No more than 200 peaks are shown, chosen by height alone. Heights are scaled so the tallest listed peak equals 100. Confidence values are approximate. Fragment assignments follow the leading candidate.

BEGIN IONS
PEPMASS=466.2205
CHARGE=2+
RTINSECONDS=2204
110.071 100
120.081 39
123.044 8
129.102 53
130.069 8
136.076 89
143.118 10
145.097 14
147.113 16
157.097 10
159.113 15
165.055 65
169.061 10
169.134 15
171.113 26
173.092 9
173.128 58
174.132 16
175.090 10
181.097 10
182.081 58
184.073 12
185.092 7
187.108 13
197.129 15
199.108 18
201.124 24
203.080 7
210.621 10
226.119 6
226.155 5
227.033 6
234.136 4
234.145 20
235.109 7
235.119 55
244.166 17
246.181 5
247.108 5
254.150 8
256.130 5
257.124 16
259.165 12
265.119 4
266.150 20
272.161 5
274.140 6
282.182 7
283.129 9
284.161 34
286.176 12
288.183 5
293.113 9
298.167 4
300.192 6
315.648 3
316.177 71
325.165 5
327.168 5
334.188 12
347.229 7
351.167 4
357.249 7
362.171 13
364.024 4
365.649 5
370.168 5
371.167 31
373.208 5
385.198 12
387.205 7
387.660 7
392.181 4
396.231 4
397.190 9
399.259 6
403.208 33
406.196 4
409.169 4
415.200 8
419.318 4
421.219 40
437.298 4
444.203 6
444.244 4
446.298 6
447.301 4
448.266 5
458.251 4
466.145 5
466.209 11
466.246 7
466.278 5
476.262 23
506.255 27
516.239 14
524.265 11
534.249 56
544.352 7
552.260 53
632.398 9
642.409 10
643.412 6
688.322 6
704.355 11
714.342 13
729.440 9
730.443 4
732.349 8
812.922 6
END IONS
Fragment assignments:
y1 182.081
y2 283.129
b2 235.119
b3 334.188
b4 421.219
b5 552.260
y2-H2O 265.119
y3-H2O 362.171
b3-H2O 316.177
b4-H2O 403.208
b5-H2O 534.249
b7-H2O 732.349
a5 524.265
PVS-H2O internal 266.150
PVS internal 284.161
PVSM internal 415.200
Imm-H 110.071
Imm-Y 136.076
Sequence: HPVSMPTY [secure, 99%]
Elemental formula: C42H62N10O12S
Precursor mass error: -0.5 ppm
Backbone bonds with an ion: 6 of 7
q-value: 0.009
Protein match: Protein FAM168A (FAM168A, Q92567)
Residues: 222-229
Taxon: Homo sapiens

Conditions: Sample origin: Homo sapiens. Sample details: material: lung tumor tissue; clinical group: non-small cell lung carcinoma; extract: MHC class I immunoprecipitation (W6/32), eluted peptides. Protease digestion: not performed. The experiment used orbitrap as its mass spectrometer.